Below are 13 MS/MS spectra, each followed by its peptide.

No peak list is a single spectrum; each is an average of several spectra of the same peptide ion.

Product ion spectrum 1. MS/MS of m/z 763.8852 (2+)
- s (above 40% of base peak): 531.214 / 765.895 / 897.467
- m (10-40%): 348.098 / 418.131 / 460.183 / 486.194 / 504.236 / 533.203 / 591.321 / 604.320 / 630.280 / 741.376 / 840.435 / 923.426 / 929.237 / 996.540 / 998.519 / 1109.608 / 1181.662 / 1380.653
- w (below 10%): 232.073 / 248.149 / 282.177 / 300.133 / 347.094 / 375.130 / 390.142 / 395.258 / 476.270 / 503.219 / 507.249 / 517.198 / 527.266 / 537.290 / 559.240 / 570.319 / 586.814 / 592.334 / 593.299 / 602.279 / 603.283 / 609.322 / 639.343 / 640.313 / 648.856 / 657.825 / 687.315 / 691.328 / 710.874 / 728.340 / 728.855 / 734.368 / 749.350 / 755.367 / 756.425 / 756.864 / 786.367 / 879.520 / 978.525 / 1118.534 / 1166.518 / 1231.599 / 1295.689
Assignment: AC[+57.0215]DALVGVHGADLTK
P(correct): 99%
Peak identities: 897.467 is y9; 531.214 is b5; 741.376 is y7; 996.540 is y10; 604.320 is y6; 630.280 is b6; 1109.608 is y11; 418.131 is b4; 923.426 is b9; 1380.653 is b14; 840.435 is y8; 460.183 is int. C[+57.0215]DAL; 728.340 is y14++; 786.367 is b8; 347.094 is b3; 476.270 is y4; 503.219 is a5; 978.525 is y10-H2O; 1295.689 is y13; 390.142 is a4; 687.315 is b7; 639.343 is y13-H2O++; 1166.518 is b12; 602.279 is a6; 248.149 is y2; 232.073 is b2; 755.367 is parent-NH3++; 640.313 is b13++

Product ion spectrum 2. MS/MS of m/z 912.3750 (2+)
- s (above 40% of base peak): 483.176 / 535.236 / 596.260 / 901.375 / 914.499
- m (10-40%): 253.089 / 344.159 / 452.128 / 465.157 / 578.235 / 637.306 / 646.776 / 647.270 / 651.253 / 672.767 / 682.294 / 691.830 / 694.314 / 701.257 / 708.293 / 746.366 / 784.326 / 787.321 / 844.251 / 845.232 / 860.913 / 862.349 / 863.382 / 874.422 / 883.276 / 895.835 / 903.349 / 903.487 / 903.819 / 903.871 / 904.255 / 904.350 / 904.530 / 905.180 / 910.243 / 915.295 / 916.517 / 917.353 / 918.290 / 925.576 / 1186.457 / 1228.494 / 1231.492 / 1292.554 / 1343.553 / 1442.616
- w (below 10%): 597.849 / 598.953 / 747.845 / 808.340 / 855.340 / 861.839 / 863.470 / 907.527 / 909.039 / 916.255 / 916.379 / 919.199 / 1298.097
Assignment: DHETLPDDNHDGSTDR
P(correct): 99%
Peak identities: 535.236 is y5; 483.176 is b4; 596.260 is b5; 901.375 is y8; 465.157 is b4-H2O; 903.871 is parent-NH3++; 1228.494 is y11; 578.235 is b5-H2O; 253.089 is b2; 903.349 is parent-H2O++; 787.321 is y7; 1442.616 is y13; 808.340 is b7

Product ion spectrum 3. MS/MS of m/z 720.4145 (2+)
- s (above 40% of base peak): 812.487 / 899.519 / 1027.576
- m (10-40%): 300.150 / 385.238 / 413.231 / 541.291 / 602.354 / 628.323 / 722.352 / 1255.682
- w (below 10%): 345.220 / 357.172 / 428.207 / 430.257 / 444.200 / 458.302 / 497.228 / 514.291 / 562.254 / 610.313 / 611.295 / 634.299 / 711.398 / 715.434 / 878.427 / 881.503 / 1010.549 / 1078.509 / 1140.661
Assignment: AIDLQSPIGSLIGR
P(correct): 99%
Peak identities: 812.487 is y8; 899.519 is y9; 1027.576 is y10; 300.150 is b3; 628.323 is b6; 602.354 is y6; 541.291 is b5; 413.231 is b4; 1255.682 is y12; 385.238 is a4; 711.398 is parent-H2O++; 1010.549 is y10-NH3; 357.172 is int. DLQ; 715.434 is y7; 345.220 is y3; 610.313 is b6-H2O; 1140.661 is y11; 458.302 is y4; 611.295 is b6-NH3; 444.200 is int. DLQS; 514.291 is y10++; 881.503 is y9-H2O

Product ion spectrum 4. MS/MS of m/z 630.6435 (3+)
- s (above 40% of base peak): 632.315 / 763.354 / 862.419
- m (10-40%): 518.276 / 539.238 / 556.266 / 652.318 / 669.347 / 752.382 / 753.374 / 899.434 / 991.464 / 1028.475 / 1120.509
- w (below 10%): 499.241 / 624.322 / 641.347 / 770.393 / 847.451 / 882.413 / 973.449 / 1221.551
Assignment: ALENAGITEEVMNELEK
P(correct): 99%
Peak identities: 763.354 is y6; 632.315 is y5; 862.419 is y7; 991.464 is y8; 556.266 is b6; 669.347 is b7; 652.318 is b7-NH3; 1120.509 is y9; 539.238 is b6-NH3; 1028.475 is b10; 899.434 is b9; 752.382 is b8-H2O; 518.276 is y4; 753.374 is b8-NH3; 770.393 is b8; 499.241 is b5; 641.347 is a7; 882.413 is b9-NH3; 973.449 is y8-H2O; 1221.551 is y10

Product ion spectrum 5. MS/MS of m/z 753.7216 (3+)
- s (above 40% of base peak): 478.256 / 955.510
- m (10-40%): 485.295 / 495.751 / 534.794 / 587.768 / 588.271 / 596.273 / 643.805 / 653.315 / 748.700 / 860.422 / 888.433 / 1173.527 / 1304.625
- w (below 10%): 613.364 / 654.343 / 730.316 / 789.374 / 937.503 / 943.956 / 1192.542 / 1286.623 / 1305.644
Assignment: DAFKEPTVTDSLPSSAQPIQK
P(correct): 90%
Peak identities: 955.510 is y9; 478.256 is y9++; 588.271 is b11-NH3++ 13C; 587.768 is b11-NH3++; 596.273 is b11++; 485.295 is y4; 1304.625 is b12; 643.805 is b12-H2O++; 1173.527 is b11-H2O; 888.433 is b8; 534.794 is y10++; 789.374 is b7; 1305.644 is b12 13C; 613.364 is y5; 937.503 is y9-H2O; 1286.623 is b12-H2O

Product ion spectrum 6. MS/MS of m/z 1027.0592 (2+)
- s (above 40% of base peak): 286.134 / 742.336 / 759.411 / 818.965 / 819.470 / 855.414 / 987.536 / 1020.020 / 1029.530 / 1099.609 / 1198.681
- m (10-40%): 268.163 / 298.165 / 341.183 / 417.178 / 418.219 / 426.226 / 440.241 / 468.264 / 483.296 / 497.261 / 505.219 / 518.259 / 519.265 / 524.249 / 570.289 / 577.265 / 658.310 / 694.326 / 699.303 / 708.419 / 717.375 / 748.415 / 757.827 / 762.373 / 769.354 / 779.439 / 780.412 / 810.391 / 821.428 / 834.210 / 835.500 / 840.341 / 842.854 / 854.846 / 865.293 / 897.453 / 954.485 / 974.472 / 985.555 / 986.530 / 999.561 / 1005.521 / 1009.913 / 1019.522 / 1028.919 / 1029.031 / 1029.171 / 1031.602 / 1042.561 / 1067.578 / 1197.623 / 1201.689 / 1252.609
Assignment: DLGMPDLLVIQVGLATGQGR
P(correct): 90%
Peak identities: 819.470 is y16++ 13C; 759.411 is y8; 1099.609 is y11; 818.965 is y16++; 855.414 is b8; 742.336 is b7; 1198.681 is y12; 286.134 is b3; 417.178 is b4; 986.530 is y10; 1067.578 is b10; 518.259 is y5; 954.485 is b9

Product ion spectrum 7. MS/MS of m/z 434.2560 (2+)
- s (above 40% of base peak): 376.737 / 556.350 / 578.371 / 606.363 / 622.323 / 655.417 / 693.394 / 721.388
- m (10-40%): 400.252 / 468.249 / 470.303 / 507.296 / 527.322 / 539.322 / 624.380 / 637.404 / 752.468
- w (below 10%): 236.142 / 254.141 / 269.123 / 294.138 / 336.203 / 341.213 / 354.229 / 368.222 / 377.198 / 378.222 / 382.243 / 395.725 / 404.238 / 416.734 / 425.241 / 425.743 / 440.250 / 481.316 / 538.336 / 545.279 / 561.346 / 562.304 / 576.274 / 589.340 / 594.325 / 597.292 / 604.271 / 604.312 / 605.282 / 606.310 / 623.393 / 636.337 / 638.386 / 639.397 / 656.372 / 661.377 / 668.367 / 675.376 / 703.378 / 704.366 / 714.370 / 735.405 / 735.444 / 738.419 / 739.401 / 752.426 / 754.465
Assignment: DPVRPGVK
P(correct): 99%
Peak identities: 655.417 is y6; 376.737 is y7++; 693.394 is a7; 622.323 is b6; 606.363 is int. PVRPGV; 556.350 is y5; 721.388 is b7; 507.296 is int. PVRPG; 468.249 is b4; 400.252 is y4; 752.468 is y7; 539.322 is y5-NH3; 638.386 is y6-NH3; 425.743 is parent-NH3++; 368.222 is y7-NH3++; 594.325 is a6; 704.366 is b7-NH3; 425.241 is parent-H2O++; 639.397 is y6-NH3 13C; 382.243 is y4-H2O; 440.250 is a4; 703.378 is b7-H2O; 604.312 is b6-H2O; 294.138 is b3-H2O; 735.444 is y7-NH3

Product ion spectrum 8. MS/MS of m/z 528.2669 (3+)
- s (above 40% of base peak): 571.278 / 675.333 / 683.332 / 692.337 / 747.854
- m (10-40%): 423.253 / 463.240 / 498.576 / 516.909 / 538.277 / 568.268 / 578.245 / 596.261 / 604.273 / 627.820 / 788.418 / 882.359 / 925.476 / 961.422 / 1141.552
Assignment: AQEISEHIHDYIK
P(correct): 99%
Peak identities: 692.337 is y11++; 571.278 is y9++; 747.854 is y12-NH3++; 683.332 is y11-H2O++; 675.333 is y5; 627.820 is y10++; 788.418 is y6; 423.253 is y3; 538.277 is y4; 1141.552 is y9; 463.240 is y7++; 925.476 is y7

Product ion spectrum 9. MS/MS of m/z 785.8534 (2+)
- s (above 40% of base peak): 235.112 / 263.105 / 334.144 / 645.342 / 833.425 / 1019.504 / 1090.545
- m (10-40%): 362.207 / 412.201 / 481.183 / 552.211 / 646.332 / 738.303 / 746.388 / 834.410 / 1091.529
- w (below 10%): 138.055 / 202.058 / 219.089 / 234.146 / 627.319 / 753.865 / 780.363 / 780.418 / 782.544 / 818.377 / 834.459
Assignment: DFAM[+15.9949]AWSTPWGASK
P(correct): 99%
Peak identities: 645.342 is y6; 833.425 is y8; 1090.545 is y10; 1019.504 is y9; 235.112 is a2; 263.105 is b2; 334.144 is b3; 746.388 is y7; 362.207 is y4; 481.183 is b4; 412.201 is int. PWGA; 552.211 is b5; 738.303 is b6; 753.865 is parent-CH4SO++; 627.319 is y6-H2O; 234.146 is y2

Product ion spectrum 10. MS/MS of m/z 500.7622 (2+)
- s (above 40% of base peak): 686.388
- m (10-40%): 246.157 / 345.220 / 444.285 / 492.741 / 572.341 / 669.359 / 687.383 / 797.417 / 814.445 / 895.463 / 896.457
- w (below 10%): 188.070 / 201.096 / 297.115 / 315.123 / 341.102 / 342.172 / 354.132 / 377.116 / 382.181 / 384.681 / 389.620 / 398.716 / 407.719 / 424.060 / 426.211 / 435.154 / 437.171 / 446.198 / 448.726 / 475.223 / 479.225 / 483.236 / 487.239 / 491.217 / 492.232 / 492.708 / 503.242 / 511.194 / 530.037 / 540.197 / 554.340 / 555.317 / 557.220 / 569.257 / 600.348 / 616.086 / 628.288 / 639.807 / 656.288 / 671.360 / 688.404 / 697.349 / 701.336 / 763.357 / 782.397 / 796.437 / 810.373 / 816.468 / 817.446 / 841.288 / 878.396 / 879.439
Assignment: DAQNQVVAR
P(correct): 99%
Peak identities: 686.388 is y6; 687.383 is y6 13C; 572.341 is y5; 814.445 is y7; 797.417 is y7-NH3; 669.359 is y6-NH3; 345.220 is y3; 444.285 is y4; 246.157 is y2; 315.123 is b3; 540.197 is b5-NH3; 628.288 is a6; 555.317 is y5-NH3; 297.115 is b3-H2O; 656.288 is b6; 557.220 is b5; 342.172 is int. NQV; 407.719 is y7++; 492.232 is parent-NH3++

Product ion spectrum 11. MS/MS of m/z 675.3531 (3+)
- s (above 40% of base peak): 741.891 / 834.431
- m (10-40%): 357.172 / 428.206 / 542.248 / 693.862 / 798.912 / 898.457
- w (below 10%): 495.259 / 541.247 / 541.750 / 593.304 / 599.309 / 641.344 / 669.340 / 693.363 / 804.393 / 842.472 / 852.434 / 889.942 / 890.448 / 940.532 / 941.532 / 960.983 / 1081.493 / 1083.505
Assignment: DLQANPPSLHVSVYNEIK
P(correct): 90%
Peak identities: 741.891 is y13++; 834.431 is y15++; 798.912 is y14++; 357.172 is b3; 898.457 is y16++; 542.248 is b5; 428.206 is b4; 693.862 is y12++ 13C; 693.363 is y12++; 599.309 is y16+++; 852.434 is y7; 890.448 is y16-NH3++ 13C; 889.942 is y16-NH3++; 669.340 is parent-H2O+++

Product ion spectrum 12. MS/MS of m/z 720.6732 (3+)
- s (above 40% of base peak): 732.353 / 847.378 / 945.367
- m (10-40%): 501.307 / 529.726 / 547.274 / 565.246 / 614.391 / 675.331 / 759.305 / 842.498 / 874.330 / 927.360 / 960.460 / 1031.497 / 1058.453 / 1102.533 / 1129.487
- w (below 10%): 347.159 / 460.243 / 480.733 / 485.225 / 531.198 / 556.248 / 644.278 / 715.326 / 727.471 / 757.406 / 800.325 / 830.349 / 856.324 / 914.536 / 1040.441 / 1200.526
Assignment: ASQDELDDAIAALDGQSLDGR
P(correct): 99%
Peak identities: 847.378 is y8; 732.353 is y7; 945.367 is b9; 960.460 is y9; 547.274 is y5; 1031.497 is y10; 874.330 is b8; 1102.533 is y11; 1058.453 is b10; 675.331 is y6; 927.360 is b9-H2O; 759.305 is b7; 1129.487 is b11; 715.326 is y7-NH3; 644.278 is b6; 531.198 is b5; 1200.526 is b12; 480.733 is y9++; 460.243 is y4; 347.159 is y3; 1040.441 is b10-H2O; 830.349 is y8-NH3; 856.324 is b8-H2O

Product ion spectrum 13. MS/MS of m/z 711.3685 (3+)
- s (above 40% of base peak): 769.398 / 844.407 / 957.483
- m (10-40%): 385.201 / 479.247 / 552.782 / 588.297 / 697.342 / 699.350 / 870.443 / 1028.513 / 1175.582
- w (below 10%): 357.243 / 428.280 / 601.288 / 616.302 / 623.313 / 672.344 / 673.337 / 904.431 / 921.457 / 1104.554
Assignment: DLKPENFLFASTPEDAPLK
P(correct): 99%
Peak identities: 769.398 is y7; 957.483 is b8; 844.407 is b7; 697.342 is b6; 1028.513 is y10; 870.443 is y8; 1175.582 is b10; 479.247 is b8++; 552.782 is b9++; 385.201 is y7++; 588.297 is b10++; 357.243 is y3; 673.337 is b12-H2O++; 428.280 is y4; 1104.554 is b9; 601.288 is int. PENFL; 672.344 is y6

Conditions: Sample: Zea mays. Precursor fragmentation: CID.